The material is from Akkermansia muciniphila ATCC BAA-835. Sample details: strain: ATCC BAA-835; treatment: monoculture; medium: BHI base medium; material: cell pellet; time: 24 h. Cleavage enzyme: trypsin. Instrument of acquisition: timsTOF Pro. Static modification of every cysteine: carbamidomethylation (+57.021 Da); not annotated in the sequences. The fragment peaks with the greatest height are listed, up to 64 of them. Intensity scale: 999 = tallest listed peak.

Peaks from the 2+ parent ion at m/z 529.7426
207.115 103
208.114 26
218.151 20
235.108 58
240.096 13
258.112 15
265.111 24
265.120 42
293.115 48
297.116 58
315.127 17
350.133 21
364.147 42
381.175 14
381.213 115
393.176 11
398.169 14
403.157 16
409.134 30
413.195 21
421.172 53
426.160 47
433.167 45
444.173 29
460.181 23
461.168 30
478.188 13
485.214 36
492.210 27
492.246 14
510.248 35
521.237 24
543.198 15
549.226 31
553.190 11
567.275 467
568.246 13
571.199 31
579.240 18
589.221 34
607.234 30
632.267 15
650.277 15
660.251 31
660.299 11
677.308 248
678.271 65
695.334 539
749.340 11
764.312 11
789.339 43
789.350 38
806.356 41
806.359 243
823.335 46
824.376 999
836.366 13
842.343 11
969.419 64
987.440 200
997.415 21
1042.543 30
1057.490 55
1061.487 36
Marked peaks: 218.151: y2 +AK; 381.213: y3 +Y; 510.248: y4 +E; 567.275: y5 +G; 695.334: y6 +Q; 824.376: y7 +E; 987.440: y8 +Y; 235.108: b2 +AY; 364.147: b3 +E; 492.210: b4 +Q; 549.226: b5 +G; 678.271: b6 +E; 492.246: y4-H2O; 806.359: y7-H2O; 969.419: y8-H2O; 485.214: y8-H2O++; 660.251: b6-H2O; 823.335: b7-H2O; 207.115: a2; 650.277: a6; 521.237: prec-NH3++; 265.120: internal YE-CO; 293.115: internal YE; 297.116: internal EQG-H2O; 315.127: internal EQG; 350.133: internal GEY; 403.157: internal YEQ-H2O; 421.172: internal YEQ; 444.173: internal EQGE
Suggested sequence: AYEQGEYAK
Confidence: 0.99
PTMs: none; Share of listed intensity explained: 77%; Protein: TPR repeat-containing protein (Amuc_1776, B2UMN8); Residues: 587-595; Species: Akkermansia muciniphila; Neutral mass: 1057.471 Da; Order taken from the database: A8-K9